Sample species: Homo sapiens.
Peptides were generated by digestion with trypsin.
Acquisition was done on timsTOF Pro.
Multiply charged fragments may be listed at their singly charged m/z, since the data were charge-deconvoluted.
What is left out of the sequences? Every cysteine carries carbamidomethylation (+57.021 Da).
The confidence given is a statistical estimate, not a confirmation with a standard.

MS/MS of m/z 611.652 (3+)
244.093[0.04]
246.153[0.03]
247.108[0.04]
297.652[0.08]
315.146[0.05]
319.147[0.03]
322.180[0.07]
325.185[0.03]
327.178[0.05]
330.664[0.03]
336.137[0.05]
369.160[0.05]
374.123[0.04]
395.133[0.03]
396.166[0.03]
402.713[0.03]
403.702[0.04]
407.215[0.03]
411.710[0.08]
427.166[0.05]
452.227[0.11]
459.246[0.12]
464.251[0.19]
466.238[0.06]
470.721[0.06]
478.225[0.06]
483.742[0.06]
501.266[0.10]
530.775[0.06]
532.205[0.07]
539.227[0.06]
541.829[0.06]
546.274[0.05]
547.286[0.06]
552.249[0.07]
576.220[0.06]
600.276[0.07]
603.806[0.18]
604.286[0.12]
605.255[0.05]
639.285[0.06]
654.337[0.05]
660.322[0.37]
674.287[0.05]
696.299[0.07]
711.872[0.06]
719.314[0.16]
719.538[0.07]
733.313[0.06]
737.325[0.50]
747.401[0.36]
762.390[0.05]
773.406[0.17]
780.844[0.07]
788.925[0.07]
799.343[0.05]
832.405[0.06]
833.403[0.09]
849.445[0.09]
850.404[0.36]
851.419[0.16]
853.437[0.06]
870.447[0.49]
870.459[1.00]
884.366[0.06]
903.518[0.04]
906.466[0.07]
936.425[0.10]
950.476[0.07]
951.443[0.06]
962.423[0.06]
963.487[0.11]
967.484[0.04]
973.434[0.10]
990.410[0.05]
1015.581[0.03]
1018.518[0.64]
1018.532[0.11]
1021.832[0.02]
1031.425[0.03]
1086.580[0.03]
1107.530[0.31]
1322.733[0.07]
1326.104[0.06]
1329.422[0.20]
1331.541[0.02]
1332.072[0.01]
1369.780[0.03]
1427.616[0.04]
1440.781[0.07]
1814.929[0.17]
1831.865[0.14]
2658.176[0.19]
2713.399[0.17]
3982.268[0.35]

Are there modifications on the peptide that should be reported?
Nope.

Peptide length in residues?
It contains 15 residues.

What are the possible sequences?
EQHVQDIIPINSHFR
How sure: almost certain, 99%

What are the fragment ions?
int(PIN) 325.185 | y5 2+ 330.664 | b6 2+ 369.160 | int(INSH) 452.227 | y3 459.246 | b9 2+ 530.775 | y4 546.274 | b5-H2O 604.286 | y5 660.322 | b6-H2O 719.314 | b6 737.325 | y6 773.406 | b7-H2O 832.405 | b7 850.404 | y7-NH3 853.437 | y7 870.459 | b8 963.487

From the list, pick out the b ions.
b6, b7, b8 and b9.

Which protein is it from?
Inositol polyphosphate 5-phosphatase OCRL (OCRL, Q01968), residues 49 to 63.

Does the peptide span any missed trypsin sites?
The peptide contains none.